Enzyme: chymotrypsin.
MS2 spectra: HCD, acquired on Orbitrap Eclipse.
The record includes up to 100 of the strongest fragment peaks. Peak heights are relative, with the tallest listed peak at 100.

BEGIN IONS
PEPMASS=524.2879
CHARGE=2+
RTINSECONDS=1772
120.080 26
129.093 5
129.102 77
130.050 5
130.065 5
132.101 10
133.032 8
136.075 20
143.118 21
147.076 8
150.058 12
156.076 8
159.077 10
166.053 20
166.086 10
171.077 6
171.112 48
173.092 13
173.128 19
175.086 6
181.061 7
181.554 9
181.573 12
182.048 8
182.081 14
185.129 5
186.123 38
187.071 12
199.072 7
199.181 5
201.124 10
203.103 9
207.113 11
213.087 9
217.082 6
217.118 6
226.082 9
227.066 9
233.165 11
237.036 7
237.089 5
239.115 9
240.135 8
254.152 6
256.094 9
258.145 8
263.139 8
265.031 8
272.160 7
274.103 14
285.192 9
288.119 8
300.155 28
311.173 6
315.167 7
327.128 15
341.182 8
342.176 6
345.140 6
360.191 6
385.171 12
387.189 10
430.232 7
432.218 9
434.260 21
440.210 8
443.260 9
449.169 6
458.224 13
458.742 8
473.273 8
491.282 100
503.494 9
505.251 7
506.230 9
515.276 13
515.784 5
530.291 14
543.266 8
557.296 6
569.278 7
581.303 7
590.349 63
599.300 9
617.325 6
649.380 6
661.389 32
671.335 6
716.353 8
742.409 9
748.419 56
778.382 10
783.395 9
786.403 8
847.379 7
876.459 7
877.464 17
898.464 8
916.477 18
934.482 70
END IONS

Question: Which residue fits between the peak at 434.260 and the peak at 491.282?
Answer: The observed gap, 57.022, agrees with the residue mass of glycine (G), 57.021.

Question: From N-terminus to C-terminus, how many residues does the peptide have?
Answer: Residue count: 11.

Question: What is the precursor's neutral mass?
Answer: 1046.561 Da, i.e. (m/z − 1.00728) × 2.

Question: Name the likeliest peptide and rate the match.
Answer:
1. LGESAVGKSSL (firm)

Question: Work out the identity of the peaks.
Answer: [(132.101, "y1+"), (143.118, "a2+"), (159.077, "internal SA"), (171.112, "b2+"), (186.123, "internal GK"), (187.071, "internal GE"), (199.072, "internal ES-H2O"), (201.124, "y2-H2O+"), (217.082, "internal ES"), (240.135, "internal SAV-H2O"), (256.094, "internal GES-H2O"), (258.145, "internal SAV"), (272.160, "a3+"), (274.103, "internal GES"), (285.192, "internal VGK"), (288.119, "internal ESA"), (300.155, "b3+"), (315.167, "internal SAVG"), (345.140, "internal GESA"), (387.189, "b4+"), (430.232, "y9-H2O++"), (434.260, "y4+"), (440.210, "b5-H2O+"), (458.224, "b5+"), (458.742, "b10++"), (473.273, "y5-H2O+"), (491.282, "y5+"), (557.296, "b6+"), (590.349, "y6+"), (661.389, "y7+"), (742.409, "b8+"), (748.419, "y8+"), (877.464, "y9+"), (898.464, "b10-H2O+"), (916.477, "b10+"), (934.482, "y10+")]

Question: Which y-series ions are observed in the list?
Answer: y1, y4, y5, y6, y7, y8, y9 and y10.